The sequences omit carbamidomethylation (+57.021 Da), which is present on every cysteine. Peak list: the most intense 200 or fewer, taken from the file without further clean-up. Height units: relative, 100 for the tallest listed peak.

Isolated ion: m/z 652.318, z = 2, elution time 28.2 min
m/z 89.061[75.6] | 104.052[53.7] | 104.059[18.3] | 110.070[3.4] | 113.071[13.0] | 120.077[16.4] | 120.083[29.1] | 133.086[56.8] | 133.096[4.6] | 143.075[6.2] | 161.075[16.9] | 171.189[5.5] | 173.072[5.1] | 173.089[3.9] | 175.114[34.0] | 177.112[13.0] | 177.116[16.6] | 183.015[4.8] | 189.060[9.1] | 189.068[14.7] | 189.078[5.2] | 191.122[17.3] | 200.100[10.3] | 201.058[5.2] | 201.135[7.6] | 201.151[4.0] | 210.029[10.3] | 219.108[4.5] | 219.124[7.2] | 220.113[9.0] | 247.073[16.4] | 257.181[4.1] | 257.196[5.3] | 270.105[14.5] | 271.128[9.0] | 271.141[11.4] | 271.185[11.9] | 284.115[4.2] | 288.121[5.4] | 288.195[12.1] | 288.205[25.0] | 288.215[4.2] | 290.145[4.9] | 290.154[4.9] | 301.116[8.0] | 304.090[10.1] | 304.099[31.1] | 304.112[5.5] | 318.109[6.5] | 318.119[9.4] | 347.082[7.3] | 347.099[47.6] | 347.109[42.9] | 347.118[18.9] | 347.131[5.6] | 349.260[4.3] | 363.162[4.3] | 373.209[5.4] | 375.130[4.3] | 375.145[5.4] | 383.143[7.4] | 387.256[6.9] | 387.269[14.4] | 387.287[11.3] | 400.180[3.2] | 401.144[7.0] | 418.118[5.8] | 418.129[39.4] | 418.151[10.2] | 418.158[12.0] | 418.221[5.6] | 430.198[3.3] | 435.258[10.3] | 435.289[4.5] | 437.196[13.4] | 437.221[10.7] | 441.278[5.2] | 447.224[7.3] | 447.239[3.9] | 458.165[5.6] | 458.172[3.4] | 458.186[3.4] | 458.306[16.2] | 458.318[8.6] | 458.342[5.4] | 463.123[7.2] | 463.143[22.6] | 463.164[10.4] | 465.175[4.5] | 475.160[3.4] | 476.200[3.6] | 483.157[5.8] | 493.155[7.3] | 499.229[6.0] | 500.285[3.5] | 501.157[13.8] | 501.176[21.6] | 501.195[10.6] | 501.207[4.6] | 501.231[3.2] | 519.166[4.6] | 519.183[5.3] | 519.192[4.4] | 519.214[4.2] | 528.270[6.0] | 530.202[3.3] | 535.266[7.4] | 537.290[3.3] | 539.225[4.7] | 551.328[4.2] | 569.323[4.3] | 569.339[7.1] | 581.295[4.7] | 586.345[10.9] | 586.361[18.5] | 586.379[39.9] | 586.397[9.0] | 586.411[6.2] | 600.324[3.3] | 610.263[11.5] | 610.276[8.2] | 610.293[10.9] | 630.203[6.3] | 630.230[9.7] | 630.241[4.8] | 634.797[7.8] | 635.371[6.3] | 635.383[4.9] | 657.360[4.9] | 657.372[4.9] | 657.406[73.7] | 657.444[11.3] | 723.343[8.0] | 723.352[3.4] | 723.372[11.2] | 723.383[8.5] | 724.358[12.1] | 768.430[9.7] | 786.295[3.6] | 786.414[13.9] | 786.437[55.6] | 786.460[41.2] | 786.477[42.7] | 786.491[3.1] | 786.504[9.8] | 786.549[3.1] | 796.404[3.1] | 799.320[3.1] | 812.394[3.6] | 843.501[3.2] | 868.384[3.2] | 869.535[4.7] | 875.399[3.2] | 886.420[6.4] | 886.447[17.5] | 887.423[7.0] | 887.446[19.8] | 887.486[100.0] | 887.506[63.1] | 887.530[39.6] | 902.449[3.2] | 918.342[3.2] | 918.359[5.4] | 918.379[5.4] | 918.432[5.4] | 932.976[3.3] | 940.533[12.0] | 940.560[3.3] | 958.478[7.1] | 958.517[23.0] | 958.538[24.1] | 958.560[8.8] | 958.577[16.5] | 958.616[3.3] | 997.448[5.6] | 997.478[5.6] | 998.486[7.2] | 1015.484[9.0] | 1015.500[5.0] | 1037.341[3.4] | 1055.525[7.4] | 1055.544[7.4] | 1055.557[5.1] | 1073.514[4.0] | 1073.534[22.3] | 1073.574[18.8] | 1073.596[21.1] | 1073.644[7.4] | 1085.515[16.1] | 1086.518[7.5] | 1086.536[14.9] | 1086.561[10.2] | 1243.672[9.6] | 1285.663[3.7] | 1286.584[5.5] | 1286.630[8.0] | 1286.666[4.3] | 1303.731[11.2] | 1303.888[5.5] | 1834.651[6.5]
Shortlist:
1. FAAQYLYNDAK	90%
PTMs: none
Intensity explained: 7%
Backbone bonds with an ion: 6 of 10
Neutral mass: 1302.621 Da
Order not fixed by the main ion series: F1-A2, N8-K11
Assigned peaks: 120.083: imm F | 191.122: a2 | 290.154: b3 | 430.198: y4-NH3 | 447.224: y4 | 499.229: y8-NH3^2+ | 610.276: y5 | 723.372: y6 | 886.447: y7 | 887.446: y7 isotope | 997.478: y8-NH3 | 1085.515: y9 | 1086.518: y9 isotope

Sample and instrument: Biological source: Streptomyces globisporus. Conditions of this sample: strain: M1 (rhizosphere isolate); material: mycelium (intracellular proteins); time: 3 days; extract: tryptic/Lys-C peptides of TCA-precipitated protein. Digestion of the proteins employed trypsin. The experiment used TripleTOF 5600 as its mass spectrometer.